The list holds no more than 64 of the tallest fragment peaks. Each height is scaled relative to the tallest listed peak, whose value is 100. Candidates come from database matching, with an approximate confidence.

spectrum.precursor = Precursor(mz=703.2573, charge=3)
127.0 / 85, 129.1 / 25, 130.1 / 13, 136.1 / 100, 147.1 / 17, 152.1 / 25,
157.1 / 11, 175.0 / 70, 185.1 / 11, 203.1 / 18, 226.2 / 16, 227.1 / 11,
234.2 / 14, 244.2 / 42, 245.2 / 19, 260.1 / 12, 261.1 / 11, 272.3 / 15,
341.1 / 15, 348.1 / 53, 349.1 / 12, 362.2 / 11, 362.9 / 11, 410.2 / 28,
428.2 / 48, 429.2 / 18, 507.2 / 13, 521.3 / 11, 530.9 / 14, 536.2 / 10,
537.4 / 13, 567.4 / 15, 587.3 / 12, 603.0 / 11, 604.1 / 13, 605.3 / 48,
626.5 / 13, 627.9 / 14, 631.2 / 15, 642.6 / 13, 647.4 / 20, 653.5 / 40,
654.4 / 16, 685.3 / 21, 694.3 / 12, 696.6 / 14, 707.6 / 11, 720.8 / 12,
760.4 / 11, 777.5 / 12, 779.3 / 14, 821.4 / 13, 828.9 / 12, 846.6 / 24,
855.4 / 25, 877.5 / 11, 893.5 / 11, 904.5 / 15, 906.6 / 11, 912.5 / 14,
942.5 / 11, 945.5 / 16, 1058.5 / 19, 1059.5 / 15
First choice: AMGDEDSDES[Phospho]GGGS[Phospho]PKPSPK, 80%; alternatively AMGDEDS[Phospho]DESGGGS[Phospho]PKPSPK, 15%
Too few site-determining ions to place the modification firmly.
Protein match: Disks large-associated protein 4 (Dlgap4, B1AZP2)
Location: 371-390
Taxon: Mus musculus
Neutral mass: 2106.750 Da
Identified fragments (top candidate): 147.1 is y1, 244.2 is y2, 428.2 is y4, 653.5 is y6, 877.5 is y8, 203.1 is b2, 260.1 is b3, 821.4 is b8, 129.1 is y1-H2O, 410.2 is y4-H2O, 530.9 is y11-H3PO4 2+, 904.5 is y18-H3PO4 2+, 185.1 is b2-H2O, 567.4 is b12-H3PO4 2+, 175.0 is a2, 429.2 is y4 isotope, 654.4 is y6 isotope

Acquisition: The analysed material came from Mus musculus. Data were collected on Orbitrap Fusion Lumos. The fragment scans are low resolution (about ±0.5 m/z).